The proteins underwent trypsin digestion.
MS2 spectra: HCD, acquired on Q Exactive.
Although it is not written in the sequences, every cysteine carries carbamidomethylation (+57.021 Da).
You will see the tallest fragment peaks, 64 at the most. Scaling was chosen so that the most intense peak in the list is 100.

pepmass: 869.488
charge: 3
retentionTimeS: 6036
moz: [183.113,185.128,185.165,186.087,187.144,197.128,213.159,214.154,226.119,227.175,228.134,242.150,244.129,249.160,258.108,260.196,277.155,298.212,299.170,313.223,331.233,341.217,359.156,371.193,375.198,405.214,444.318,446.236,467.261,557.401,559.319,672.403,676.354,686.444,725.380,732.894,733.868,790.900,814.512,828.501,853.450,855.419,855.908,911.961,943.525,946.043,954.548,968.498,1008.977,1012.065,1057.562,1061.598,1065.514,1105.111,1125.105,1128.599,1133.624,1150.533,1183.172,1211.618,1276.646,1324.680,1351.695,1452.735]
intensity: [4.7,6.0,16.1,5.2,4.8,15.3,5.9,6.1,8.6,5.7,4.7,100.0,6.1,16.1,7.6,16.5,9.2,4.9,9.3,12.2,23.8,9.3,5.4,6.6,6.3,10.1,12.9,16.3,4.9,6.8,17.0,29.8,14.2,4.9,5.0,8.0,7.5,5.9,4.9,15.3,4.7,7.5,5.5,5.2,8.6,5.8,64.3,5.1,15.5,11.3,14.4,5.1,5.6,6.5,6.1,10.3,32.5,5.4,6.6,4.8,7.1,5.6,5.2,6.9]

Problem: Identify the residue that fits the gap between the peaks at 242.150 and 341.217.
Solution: Taking the difference yields 99.067, in agreement with valine (V), residue mass 99.068.

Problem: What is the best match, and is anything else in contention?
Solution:
* GALVGSVDPTLREQQLQQELLALK (almost certain, 99%)

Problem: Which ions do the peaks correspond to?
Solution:
185.13  internal AL
185.17  internal LV-CO
213.16  internal LV
214.15  a3
226.12  internal VGS-H2O
227.18  internal LL
242.15  b3
244.13  internal VGS
258.11  internal EQ
260.20  y2
298.21  internal LLA
313.22  y3-H2O
331.23  y3
341.22  b4
359.16  internal GSVD
371.19  internal QEL
444.32  y4
467.26  b6-H2O
557.40  y5
686.44  y6
946.04  y16-NH3++
954.55  y16++
1012.07  y17++
1061.60  y18++
1105.11  y19++
1125.11  y20-NH3++
1133.62  y20++